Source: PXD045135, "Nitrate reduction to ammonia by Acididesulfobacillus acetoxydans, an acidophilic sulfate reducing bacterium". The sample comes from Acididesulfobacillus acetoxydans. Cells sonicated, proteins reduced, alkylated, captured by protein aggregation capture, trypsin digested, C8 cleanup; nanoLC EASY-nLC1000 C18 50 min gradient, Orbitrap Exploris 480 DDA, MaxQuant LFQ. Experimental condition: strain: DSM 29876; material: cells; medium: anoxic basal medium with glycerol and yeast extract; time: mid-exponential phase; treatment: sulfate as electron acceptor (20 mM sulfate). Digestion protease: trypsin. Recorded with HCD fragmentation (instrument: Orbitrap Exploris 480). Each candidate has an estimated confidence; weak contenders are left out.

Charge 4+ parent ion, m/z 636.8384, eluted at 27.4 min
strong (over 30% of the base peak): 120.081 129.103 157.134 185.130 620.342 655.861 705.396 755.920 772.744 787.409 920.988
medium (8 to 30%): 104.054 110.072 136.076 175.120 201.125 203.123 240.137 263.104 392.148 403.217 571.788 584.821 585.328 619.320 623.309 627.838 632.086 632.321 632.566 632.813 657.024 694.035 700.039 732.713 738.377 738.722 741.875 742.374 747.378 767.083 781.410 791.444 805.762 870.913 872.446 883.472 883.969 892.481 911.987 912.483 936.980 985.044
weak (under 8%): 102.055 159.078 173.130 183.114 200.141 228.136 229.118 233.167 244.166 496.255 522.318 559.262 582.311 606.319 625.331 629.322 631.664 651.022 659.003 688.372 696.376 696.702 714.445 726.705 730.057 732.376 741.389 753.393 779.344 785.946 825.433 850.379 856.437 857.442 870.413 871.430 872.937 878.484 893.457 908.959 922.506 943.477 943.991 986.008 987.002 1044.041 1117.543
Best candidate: ALFDEKGW[Oxidation]ATVAAFQTRNPLHR - 0.90
Modifications: oxidation on W8
Theoretical neutral mass: 2543.3033 Da
Precursor mass error: +8.3 ppm
Share of listed intensity explained: 55%
Cleavages seen: 14 of 21
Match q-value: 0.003
Species: Acididesulfobacillus acetoxydans
Observed mass: 2543.324 Da
Stretches of unproven order: A1-L2, F14-N18, P19-H21
Assignments: {"102.055": "imm. E", "110.072": "imm. H", "120.081": "imm. F", "157.134": "a2", "173.130": "int TV-CO", "175.120": "y1", "183.114": "int TV-H2O", "185.130": "b2", "201.125": "int TV", "263.104": "int FD", "392.148": "int FDE", "522.318": "y4", "584.821": "y9^2+", "585.328": "y9^2+ M+1", "620.342": "y10^2+", "655.861": "y11^2+", "657.024": "y17^3+", "700.039": "y18^3+", "705.396": "y12^2+", "738.377": "y19^3+", "755.920": "y13^2+", "787.409": "y20^3+", "791.444": "y14^2+", "883.472": "y15-H2O^2+", "883.969": "y15-NH3^2+", "892.481": "y15^2+", "911.987": "y16-H2O^2+", "912.483": "y16-H2O^2+ M+1", "920.988": "y16^2+", "1117.543": "b10-H2O"}